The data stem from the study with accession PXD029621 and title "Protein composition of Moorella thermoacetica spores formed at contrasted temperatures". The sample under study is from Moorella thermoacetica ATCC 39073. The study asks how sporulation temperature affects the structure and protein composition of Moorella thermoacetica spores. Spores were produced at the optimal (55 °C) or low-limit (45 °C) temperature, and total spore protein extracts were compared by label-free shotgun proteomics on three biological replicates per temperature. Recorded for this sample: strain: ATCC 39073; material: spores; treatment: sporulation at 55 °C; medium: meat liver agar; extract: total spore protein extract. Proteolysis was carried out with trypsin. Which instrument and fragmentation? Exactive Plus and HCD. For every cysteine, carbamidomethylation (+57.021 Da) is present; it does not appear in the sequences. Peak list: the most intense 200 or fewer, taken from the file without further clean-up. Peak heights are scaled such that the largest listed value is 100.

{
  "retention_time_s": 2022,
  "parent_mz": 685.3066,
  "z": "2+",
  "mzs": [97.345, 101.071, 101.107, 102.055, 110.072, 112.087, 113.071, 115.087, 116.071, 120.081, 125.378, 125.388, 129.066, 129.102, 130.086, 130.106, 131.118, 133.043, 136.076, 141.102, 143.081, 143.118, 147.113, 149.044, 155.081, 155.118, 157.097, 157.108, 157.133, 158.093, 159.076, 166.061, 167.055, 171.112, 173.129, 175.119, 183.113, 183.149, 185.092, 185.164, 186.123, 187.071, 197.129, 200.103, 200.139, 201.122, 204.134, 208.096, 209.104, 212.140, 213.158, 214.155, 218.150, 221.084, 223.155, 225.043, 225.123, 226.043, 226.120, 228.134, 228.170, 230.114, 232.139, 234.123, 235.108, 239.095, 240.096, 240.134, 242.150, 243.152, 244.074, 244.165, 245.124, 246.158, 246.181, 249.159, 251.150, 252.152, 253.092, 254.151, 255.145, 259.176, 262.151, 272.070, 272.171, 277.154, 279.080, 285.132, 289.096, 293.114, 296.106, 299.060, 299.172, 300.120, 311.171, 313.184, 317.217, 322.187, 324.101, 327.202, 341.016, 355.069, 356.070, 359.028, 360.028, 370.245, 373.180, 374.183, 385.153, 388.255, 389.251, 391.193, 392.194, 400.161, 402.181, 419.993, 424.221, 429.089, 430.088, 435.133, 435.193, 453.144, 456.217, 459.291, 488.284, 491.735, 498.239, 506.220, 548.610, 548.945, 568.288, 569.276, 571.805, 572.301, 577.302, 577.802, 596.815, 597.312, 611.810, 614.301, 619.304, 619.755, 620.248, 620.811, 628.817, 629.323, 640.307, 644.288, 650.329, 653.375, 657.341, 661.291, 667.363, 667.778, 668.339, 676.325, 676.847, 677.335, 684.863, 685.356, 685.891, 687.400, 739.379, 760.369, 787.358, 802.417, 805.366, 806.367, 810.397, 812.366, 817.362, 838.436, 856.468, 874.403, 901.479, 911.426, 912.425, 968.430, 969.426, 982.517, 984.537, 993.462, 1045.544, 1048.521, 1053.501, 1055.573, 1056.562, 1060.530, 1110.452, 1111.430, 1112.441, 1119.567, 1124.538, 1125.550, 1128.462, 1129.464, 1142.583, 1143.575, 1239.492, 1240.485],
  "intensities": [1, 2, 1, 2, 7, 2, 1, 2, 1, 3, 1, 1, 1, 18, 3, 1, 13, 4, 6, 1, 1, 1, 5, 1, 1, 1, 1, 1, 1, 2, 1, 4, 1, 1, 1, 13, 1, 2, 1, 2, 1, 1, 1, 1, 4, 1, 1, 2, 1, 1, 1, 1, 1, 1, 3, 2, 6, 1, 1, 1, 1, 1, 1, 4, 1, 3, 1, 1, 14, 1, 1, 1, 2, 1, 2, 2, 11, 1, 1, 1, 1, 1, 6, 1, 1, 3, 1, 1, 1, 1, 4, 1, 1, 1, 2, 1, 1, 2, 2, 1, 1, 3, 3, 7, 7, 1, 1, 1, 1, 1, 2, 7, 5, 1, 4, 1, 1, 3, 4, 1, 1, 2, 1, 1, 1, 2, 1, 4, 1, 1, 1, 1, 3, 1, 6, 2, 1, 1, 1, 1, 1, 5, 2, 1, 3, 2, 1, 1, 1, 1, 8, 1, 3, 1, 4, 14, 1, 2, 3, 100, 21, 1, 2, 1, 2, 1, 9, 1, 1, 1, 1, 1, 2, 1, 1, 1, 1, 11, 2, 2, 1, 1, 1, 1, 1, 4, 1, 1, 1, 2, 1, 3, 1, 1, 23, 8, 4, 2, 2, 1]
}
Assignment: LQCYEGLDESR - 99%
Modifications: only the fixed ones | Elemental formula: C56H88N16O22S | Monoisotopic mass: 1368.5980 Da | Precursor mass error: +0.5 ppm | Bonds covered: 9 of 10 | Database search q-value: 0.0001 | Neutral mass: 1368.599 Da | Residues the ladder does not order: L1-Q2
Interpreted peaks: 175.12 -> y1, 262.15 -> y2, 391.19 -> y3, 506.22 -> y4, 619.30 -> y5, 676.33 -> y6, 805.37 -> y7, 968.43 -> y8, 1128.46 -> y9, 242.15 -> b2, 402.18 -> b3, 157.11 -> y1-H2O, 158.09 -> y1-NH3, 245.12 -> y2-NH3, 373.18 -> y3-H2O, 787.36 -> y7-H2O, 1110.45 -> y9-H2O, 1111.43 -> y9-NH3, 1239.49 -> y10-NH3, 619.76 -> y10-H2O++, 620.25 -> y10-NH3++, 225.12 -> b2-NH3, 385.15 -> b3-NH3, 214.16 -> a2, 374.18 -> a3, 435.13 -> internal CYE-H2O, 453.14 -> internal CYE, 101.07 -> imm Q, 102.06 -> imm E, 112.09 -> imm R-NH3, 133.04 -> imm C(cam), 136.08 -> imm Y, 243.15 -> b2 isotope, 677.34 -> y6 isotope, 806.37 -> y7 isotope, 969.43 -> y8 isotope, 1112.44 -> y9-NH3 isotope, 1129.46 -> y9 isotope, 1240.49 -> y10-NH3 isotope
Likely also present: LHAM[+15.9949]VDEVAAAVK [z=2] - 147.11 -> y1, 246.18 -> y2, 251.15 -> b2, 317.22 -> y3, 322.19 -> b3, 388.26 -> y4, 459.29 -> y5, 568.29 -> b5, 687.40 -> y7, 911.43 -> b8, 1053.50 -> b10, 1119.57 -> y11, 1124.54 -> b11